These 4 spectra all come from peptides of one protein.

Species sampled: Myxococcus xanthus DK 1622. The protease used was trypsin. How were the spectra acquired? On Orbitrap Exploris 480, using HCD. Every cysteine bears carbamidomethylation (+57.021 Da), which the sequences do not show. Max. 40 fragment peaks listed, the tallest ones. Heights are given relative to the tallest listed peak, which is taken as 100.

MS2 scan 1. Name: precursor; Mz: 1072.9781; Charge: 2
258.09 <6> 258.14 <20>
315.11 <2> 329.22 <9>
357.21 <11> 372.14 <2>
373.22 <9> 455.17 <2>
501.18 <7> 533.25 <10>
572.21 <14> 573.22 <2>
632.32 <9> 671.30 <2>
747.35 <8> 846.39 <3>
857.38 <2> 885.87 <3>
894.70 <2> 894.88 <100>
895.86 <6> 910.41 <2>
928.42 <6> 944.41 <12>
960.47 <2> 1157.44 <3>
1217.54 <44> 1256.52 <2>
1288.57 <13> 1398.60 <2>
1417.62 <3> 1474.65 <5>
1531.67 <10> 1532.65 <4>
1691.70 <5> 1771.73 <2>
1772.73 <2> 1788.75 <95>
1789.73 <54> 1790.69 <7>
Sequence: GSIVPCGGEAPCNVDVCPTR
Reliability: 99%
Also possible: none in contention
Fragment annotation: y3 (373.22), y4 (533.25), y5 (632.32), y6 (747.35), y8 (960.47), y10 (1217.54), y11 (1288.57), y12 (1417.62), y13 (1474.65), y14 (1531.67), y15 (1691.70), y16 (1788.75), y16^2 (894.88), y17^2 (944.41), b3 (258.14), b4 (357.21), b9 (857.38), b10 (928.42), b17 (1772.73), y16-NH3 (1771.73), y16-H2O^2 (885.87), b10-H2O (910.41), a4 (329.22), internal PC (258.09), internal PCG (315.11), internal PCGGE (501.18), internal PCGGEA (572.21)

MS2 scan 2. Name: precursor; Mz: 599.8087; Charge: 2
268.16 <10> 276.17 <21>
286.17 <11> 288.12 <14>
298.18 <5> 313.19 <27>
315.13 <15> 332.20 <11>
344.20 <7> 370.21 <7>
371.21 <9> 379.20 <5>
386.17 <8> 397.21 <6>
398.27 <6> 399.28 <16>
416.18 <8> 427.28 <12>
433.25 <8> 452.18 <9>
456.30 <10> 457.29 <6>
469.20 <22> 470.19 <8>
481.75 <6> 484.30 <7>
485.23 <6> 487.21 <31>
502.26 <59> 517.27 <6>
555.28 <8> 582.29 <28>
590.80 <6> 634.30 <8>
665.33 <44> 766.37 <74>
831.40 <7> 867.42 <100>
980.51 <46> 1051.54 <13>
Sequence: FALTTYPETR
Reliability: 99%
Also possible: none in contention
Fragment annotation: y2 (276.17), y4 (502.26), y5 (665.33), y6 (766.37), y7 (867.42), y8 (980.51), y9 (1051.54), b3 (332.20), b4 (433.25), y8-H2O^2 (481.75), y9-H2O^2 (517.27), p-H2O^2 (590.80)

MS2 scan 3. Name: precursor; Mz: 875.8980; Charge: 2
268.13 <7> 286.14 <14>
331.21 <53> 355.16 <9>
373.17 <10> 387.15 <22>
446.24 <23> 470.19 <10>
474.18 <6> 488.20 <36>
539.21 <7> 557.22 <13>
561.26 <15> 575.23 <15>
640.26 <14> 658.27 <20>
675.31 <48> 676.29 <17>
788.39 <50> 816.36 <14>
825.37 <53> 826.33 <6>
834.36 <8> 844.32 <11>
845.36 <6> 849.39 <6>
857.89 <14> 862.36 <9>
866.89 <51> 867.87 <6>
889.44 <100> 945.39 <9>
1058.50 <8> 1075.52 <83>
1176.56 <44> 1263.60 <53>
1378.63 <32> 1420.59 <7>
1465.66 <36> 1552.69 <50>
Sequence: TPSSDSTWTLNDDGVR
Reliability: 99%
Also possible: none in contention
Fragment annotation: y3 (331.21), y4 (446.24), y5 (561.26), y6 (675.31), y7 (788.39), y8 (889.44), y9 (1075.52), y10 (1176.56), y11 (1263.60), y12 (1378.63), y13 (1465.66), y14 (1552.69), y15^2 (825.37), b3 (286.14), b4 (373.17), b5 (488.20), b6 (575.23), b8 (862.36), b13 (1420.59), y15-H2O^2 (816.36), b3-H2O (268.13), b4-H2O (355.16), b5-H2O (470.19), b6-H2O (557.22), b7-H2O (658.27), b9-H2O (945.39), a8 (834.36), p-H2O^2 (866.89), internal PSSD (387.15), internal PSSDS (474.18)

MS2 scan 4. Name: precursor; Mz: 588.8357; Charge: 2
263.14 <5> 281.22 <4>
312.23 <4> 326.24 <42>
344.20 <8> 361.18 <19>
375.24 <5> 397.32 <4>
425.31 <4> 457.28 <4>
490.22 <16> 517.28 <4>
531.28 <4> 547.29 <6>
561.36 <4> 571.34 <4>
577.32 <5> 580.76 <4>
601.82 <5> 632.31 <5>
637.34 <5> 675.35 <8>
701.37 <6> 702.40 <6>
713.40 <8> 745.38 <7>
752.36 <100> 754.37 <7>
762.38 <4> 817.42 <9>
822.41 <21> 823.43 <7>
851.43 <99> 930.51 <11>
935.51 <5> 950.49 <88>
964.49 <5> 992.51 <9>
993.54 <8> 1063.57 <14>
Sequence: LLVVYVEGER
Reliability: 99%
Also possible: none in contention
Fragment annotation: y3 (361.18), y4 (490.22), y6 (752.36), y7 (851.43), y8 (950.49), y9 (1063.57), b3 (326.24), b4 (425.31), internal VY (263.14), internal LVV (312.23)

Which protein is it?
Adventurous gliding motility protein CglB (cglB, Q1D7V5).

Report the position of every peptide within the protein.
GSIVPCGGEAPCNVDVCPTR (77-96), FALTTYPETR (117-126), LLVVYVEGER (363-372), TPSSDSTWTLNDDGVR (373-388).

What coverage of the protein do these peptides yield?
Residues covered: 56; residues in the protein: 416; coverage: 13%.